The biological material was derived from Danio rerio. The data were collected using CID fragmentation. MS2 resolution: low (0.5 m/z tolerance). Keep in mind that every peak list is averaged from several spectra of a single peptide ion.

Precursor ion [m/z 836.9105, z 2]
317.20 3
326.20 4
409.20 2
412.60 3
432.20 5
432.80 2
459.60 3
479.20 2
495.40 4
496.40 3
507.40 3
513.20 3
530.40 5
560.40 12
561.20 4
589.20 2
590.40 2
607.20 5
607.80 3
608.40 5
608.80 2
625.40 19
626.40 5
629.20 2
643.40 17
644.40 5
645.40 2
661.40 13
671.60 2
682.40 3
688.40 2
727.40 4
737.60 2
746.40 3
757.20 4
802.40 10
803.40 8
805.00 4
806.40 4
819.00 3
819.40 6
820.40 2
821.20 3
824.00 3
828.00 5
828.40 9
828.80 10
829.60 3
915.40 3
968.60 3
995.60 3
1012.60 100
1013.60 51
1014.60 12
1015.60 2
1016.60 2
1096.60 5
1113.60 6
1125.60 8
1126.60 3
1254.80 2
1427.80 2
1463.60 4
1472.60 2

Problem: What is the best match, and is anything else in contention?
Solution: TTTDELPLNQGADAAR (99%)

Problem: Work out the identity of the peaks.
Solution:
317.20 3 y(3)
326.20 4 none
409.20 2 none
412.60 3 none
432.20 5 y(4)
432.80 2 none
459.60 3 none
479.20 2 none
495.40 4 none
496.40 3 none
507.40 3 none
513.20 3 none
530.40 5 b(5)-H2O
560.40 12 y(6)
561.20 4 none
589.20 2 none
590.40 2 none
607.20 5 none
607.80 3 none
608.40 5 none
608.80 2 none
625.40 19 none
626.40 5 none
629.20 2 none
643.40 17 b(6)-H2O
644.40 5 b(6)-H2O M+1
645.40 2 none
661.40 13 b(6)
671.60 2 none
682.40 3 none
688.40 2 y(7)
727.40 4 none
737.60 2 none
746.40 3 none
757.20 4 none
802.40 10 y(8)
803.40 8 none
805.00 4 none
806.40 4 none
819.00 3 none
819.40 6 none
820.40 2 none
821.20 3 none
824.00 3 none
828.00 5 parent-H2O^2
828.40 9 none
828.80 10 parent-NH3^2
829.60 3 none
915.40 3 none
968.60 3 b(9)-NH3
995.60 3 y(10)-NH3
1012.60 100 y(10)
1013.60 51 y(10) M+1
1014.60 12 none
1015.60 2 none
1016.60 2 none
1096.60 5 b(10)-NH3
1113.60 6 b(10)
1125.60 8 y(11)
1126.60 3 y(11) M+1
1254.80 2 y(12)
1427.80 2 b(14)
1463.60 4 none
1472.60 2 none